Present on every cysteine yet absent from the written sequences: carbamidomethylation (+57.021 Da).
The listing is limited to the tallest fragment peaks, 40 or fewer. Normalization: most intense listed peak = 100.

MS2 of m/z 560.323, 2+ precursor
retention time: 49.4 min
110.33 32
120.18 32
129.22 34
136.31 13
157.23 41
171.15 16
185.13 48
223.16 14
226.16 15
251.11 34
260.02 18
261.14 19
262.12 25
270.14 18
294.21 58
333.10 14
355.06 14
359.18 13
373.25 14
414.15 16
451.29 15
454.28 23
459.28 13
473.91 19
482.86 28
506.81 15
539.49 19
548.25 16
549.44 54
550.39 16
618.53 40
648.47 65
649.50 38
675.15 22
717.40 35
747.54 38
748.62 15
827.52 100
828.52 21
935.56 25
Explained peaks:
157.23,a2
185.13,b2
262.12,y2
355.06,b4-H2O
373.25,b4
454.28,b5-H2O
549.44,y5
550.39,y5 isotope
648.47,y6
747.54,y7
748.62,y7 isotope
935.56,y9
Likeliest peptide: ALTSVVSLSSR
Posterior probability: 0.99
Share of listed intensity explained: 34%
Cleavages seen: 5 of 10
Residues the ladder does not order: A1-L2, T3-S4, S7-S9, S10-R11

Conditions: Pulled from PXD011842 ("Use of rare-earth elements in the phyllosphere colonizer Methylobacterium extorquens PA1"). Species: Methylorubrum extorquens PA1. The sample: strain: PA1; material: bacterial cells. The protease here was trypsin. Tandem mass spectra were obtained on Orbitrap Fusion by means of HCD fragmentation. MS2 resolution: low (0.5 m/z tolerance).